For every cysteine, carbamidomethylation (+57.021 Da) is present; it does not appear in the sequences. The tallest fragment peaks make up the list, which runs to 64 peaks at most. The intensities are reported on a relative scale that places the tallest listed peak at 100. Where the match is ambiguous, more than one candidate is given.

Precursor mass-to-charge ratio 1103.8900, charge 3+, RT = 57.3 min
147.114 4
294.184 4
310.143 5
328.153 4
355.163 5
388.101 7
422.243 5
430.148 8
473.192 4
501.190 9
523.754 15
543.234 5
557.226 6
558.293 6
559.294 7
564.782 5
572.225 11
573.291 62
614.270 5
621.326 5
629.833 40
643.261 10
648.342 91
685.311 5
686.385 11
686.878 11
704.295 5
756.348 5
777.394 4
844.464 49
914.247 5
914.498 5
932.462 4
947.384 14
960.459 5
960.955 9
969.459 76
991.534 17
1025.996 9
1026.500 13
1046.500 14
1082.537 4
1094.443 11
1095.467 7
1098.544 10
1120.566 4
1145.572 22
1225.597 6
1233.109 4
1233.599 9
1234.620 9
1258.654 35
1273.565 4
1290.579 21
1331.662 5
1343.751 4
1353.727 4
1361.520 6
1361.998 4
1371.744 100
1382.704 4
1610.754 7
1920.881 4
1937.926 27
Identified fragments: {"648.342": "y5", "969.459": "y17^2", "844.464": "y7", "1937.926": "y17", "991.534": "y8", "1026.500": "y18^2+i", "686.878": "b13^2", "960.955": "y17-17^2", "1233.599": "b23^2", "1234.620": "y10", "1025.996": "y18^2", "1610.754": "y14", "557.226": "int PTEGGD", "310.143": "int PTE-18", "1331.662": "b25^2", "564.782": "b11-18^2", "960.459": "y17-18^2", "621.326": "b12-18^2", "422.243": "y3", "355.163": "int PEQ", "1082.537": "y19^2", "1120.566": "y9", "328.153": "int PTE", "147.114": "y1", "294.184": "y2", "1920.881": "y17-17"}
Peptide call: IVSAKSSEMNVLIPTEGGDFNEFPVPEQFK
Conf.: probable, 90%
Competing matches: -
Monoisotopic mass: 3308.6275 Da
Share of listed intensity explained: 44%
Bond coverage: 12 of 29
Residues whose order the peaks leave open: I1-V11, P14-E16, G17-F20, P24-V25, P26-E27

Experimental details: Organism of origin: Homo sapiens. Fragmentation: HCD.